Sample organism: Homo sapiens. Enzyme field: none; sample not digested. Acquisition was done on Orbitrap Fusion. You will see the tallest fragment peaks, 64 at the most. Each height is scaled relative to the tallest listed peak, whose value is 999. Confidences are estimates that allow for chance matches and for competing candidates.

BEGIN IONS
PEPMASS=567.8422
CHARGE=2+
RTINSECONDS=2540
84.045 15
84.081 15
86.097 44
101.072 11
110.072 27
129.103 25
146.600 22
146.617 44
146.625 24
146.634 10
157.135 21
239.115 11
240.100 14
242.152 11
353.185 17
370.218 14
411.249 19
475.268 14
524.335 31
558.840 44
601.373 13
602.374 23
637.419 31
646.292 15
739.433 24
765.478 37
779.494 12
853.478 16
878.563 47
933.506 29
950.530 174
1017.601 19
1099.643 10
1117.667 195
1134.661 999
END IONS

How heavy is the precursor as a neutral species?
The expression (m/z − 1.00728) × 2 evaluates to 1133.670 Da.

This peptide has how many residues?
It contains 9 residues.

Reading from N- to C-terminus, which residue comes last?
Valine [V].

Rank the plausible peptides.
QQLQIIHRV (prob. 99%)

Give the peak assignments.
411.249 = y3 +HRV, 524.335 = y4 +I, 637.419 = y5 +I, 765.478 = y6 +Q, 878.563 = y7 +L, 1017.601 = b8, 239.115 = b2-H2O, 240.100 = b2-NH3, 353.185 = b3-NH3, 101.072 = a1, 558.840 = precursor-H2O++, 84.045 = immonium Q-NH3, 86.097 = immonium L/I, 110.072 = immonium H

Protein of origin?
U7 snRNA-associated Sm-like protein LSm10 (LSM10, Q969L4), residues 96 to 104.

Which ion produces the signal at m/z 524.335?
Assignment for m/z 524.335: y4, i.e. the last 4 residues (IHRV), charge 1+.

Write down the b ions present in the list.
b8.